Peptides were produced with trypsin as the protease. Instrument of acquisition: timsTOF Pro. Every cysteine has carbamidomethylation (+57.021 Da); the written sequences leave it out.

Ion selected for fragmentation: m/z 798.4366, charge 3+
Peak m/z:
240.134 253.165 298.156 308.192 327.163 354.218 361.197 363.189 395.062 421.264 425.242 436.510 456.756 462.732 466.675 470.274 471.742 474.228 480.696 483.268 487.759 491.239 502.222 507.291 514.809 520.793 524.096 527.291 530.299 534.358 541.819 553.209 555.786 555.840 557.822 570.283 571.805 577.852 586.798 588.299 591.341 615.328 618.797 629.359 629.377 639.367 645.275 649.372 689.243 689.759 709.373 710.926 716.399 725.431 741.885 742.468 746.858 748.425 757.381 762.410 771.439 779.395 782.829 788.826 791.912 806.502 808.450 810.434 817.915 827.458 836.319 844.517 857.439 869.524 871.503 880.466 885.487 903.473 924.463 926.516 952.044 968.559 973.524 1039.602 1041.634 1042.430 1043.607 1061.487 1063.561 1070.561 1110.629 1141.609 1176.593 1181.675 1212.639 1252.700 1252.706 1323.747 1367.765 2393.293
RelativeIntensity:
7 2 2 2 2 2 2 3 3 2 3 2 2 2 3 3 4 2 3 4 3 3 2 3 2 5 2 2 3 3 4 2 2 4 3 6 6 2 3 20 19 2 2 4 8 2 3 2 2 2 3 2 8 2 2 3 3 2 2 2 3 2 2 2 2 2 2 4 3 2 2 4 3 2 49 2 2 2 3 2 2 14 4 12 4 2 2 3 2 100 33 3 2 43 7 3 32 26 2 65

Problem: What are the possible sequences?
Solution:
* LRPYVLEPAAAAAPAWKPQTDK: 0.99

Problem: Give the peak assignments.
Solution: {"1070.561": "y9", "2393.293": "precursor", "871.503": "b7", "1181.675": "b11", "1110.629": "b10", "1252.706": "b12", "1323.747": "b13", "588.299": "y5", "591.341": "b11++", "968.559": "b8", "1039.602": "b9", "629.377": "b5", "716.399": "y6", "240.134": "int(PAA)", "1212.639": "y11", "570.283": "y5-H2O", "973.524": "y8", "742.468": "b6", "363.189": "y3", "530.299": "b4", "1141.609": "y10", "817.915": "y16-NH3++", "491.239": "y4", "253.165": "b2-NH3", "725.431": "b6-NH3", "474.228": "y4-NH3", "952.044": "b18++"}

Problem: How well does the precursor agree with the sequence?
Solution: -1.0 ppm, based on a calculated m/z of 798.4374.